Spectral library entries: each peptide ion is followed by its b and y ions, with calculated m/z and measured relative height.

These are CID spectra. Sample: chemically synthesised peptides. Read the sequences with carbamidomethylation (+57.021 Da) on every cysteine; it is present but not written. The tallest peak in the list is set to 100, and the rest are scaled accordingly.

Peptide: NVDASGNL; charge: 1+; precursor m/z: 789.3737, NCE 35
m=246.14 i=1 y2,
m=303.17 i=3 y3,
m=329.15 i=9 b3,
m=390.20 i=17 y4,
m=400.18 i=27 b4,
m=461.24 i=22 y5,
m=487.21 i=43 b5,
m=544.24 i=23 b6,
m=576.26 i=60 y6,
m=658.28 i=100 b7,
m=675.33 i=6 y7

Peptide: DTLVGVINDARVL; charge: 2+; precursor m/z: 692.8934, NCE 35
m=231.17 i=13 y2,
m=330.17 i=10 b3,
m=387.27 i=13 y3,
m=429.23 i=18 b4,
m=458.31 i=14 y4,
m=478.78 i=1 y9^2,
m=486.26 i=8 b5,
m=528.31 i=13 y10^2,
m=573.34 i=9 y5,
m=577.81 i=100 b11^2,
m=585.32 i=47 b6,
m=627.35 i=83 b12^2,
m=635.38 i=20 y12^2,
m=687.38 i=7 y6,
m=698.41 i=3 b7,
m=800.46 i=40 y7,
m=812.45 i=6 b8,
m=899.53 i=7 y8,
m=927.48 i=5 b9,
m=956.55 i=38 y9,
m=998.52 i=11 b10,
m=1055.62 i=8 y10,
m=1154.62 i=41 b11,
m=1168.70 i=3 y11,
m=1253.68 i=4 b12

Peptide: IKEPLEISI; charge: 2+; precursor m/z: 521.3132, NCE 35
m=219.13 i=100 y2,
m=242.19 i=8 b2,
m=332.22 i=97 y3,
m=371.23 i=5 b3,
m=412.25 i=8 b7^2,
m=455.77 i=92 b8^2,
m=461.26 i=14 y4,
m=464.77 i=76 y8^2,
m=468.28 i=8 b4,
m=574.34 i=5 y5,
m=581.37 i=8 b5,
m=671.40 i=24 y6,
m=710.41 i=24 b6,
m=800.44 i=14 y7,
m=823.49 i=57 b7,
m=910.52 i=30 b8,
m=928.53 i=11 y8

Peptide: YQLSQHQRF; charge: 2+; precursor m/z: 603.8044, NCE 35
m=292.13 i=73 b2,
m=294.16 i=3 y4^2,
m=322.19 i=38 y2,
m=358.19 i=1 y5^2,
m=401.70 i=2 y6^2,
m=405.21 i=17 b3,
m=443.21 i=2 b7^2,
m=450.25 i=55 y3,
m=458.24 i=40 y7^2,
m=492.25 i=5 b4,
m=521.26 i=69 b8^2,
m=522.27 i=12 y8^2,
m=587.30 i=69 y4,
m=620.30 i=3 b5,
m=715.36 i=24 y5,
m=757.36 i=25 b6,
m=802.40 i=85 y6,
m=885.42 i=56 b7,
m=915.48 i=100 y7,
m=1041.52 i=1 b8

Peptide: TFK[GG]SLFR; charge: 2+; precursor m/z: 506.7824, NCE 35
m=175.12 i=8 y1,
m=249.12 i=17 b2,
m=261.66 i=1 y4^2,
m=322.19 i=26 y2,
m=382.72 i=64 y5^2,
m=435.27 i=13 y3,
m=456.26 i=22 y6^2,
m=491.26 i=53 b3,
m=522.30 i=84 y4,
m=578.29 i=4 b4,
m=691.38 i=10 b5,
m=764.44 i=100 y5,
m=838.45 i=8 b6,
m=911.51 i=1 y6

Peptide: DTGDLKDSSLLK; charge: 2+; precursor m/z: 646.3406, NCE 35
m=217.08 i=4 b2,
m=260.20 i=5 y2,
m=274.10 i=3 b3,
m=315.66 i=2 b6^2,
m=331.69 i=2 y6^2,
m=373.28 i=3 y3,
m=389.13 i=9 b4,
m=395.74 i=2 y7^2,
m=452.28 i=14 y8^2,
m=460.31 i=3 y4,
m=502.21 i=7 b5,
m=509.79 i=5 y9^2,
m=516.75 i=4 b10^2,
m=538.30 i=24 y10^2,
m=547.34 i=24 y5,
m=573.29 i=2 b11^2,
m=588.83 i=100 y11^2,
m=630.31 i=6 b6,
m=662.37 i=16 y6,
m=745.34 i=14 b7,
m=790.47 i=14 y7,
m=832.37 i=3 b8,
m=903.55 i=14 y8,
m=919.40 i=3 b9,
m=1018.58 i=2 y9,
m=1032.48 i=7 b10,
m=1075.60 i=5 y10,
m=1145.57 i=8 b11